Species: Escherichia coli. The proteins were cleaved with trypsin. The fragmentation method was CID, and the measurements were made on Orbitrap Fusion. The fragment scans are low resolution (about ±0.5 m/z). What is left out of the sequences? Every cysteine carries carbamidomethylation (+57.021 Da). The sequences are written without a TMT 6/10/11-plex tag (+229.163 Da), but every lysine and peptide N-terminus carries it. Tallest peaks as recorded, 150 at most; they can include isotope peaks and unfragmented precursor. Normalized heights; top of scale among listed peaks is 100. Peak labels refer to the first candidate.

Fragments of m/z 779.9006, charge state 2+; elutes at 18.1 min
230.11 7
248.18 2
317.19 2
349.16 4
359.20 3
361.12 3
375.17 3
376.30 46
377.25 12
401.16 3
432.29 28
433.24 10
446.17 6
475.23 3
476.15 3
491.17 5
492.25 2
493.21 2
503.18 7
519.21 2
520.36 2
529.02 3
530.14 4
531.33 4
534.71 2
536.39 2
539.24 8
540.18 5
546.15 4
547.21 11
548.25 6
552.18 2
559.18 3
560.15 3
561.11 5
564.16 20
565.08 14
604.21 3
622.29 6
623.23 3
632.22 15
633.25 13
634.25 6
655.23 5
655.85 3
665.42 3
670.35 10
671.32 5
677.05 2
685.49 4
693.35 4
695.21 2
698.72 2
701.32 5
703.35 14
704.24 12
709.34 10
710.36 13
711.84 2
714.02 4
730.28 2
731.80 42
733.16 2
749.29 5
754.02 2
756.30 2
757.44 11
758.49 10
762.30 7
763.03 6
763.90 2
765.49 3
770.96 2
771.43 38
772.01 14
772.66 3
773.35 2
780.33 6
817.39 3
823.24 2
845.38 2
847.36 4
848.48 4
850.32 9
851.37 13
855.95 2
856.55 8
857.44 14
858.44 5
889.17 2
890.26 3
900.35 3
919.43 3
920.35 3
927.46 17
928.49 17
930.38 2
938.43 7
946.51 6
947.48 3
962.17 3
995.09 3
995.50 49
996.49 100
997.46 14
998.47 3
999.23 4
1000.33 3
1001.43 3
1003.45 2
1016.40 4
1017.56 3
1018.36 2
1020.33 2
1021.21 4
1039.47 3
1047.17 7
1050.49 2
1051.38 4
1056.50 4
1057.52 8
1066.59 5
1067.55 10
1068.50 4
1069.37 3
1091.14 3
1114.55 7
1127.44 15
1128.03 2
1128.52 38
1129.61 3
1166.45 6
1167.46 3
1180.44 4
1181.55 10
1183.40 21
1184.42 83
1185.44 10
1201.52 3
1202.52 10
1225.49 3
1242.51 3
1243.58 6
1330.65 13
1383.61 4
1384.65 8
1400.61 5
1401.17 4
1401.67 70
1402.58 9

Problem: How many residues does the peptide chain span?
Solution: Number of residues: 10.

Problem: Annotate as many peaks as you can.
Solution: 317.19 b1; 376.30 y1; 377.25 y1 M+1; 432.29 b2; 433.24 b2 M+1; 475.23 a3; 491.17 y2; 503.18 b3; 564.16 y8^2; 622.29 y3; 623.23 y3 M+1; 632.22 b4; 703.35 b5; 709.34 y4; 850.32 b6; 856.55 y5; 919.43 b7-18; 927.46 y6; 1050.49 b8-18; 1056.50 y7; 1127.44 y8; 1183.40 b9; 1242.51 y9

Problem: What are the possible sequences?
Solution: SDAEAFSMDK
Posterior probability: 0.99
Other possibilities: none in contention

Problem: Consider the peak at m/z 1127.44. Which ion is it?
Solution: The peak at m/z 1127.44 is assigned to y8, which represents the last 8 residues (AEAFSMDK), charge 1+.

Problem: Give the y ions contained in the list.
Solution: y1, y2, y3, y4, y5, y6, y7, y8 and y9.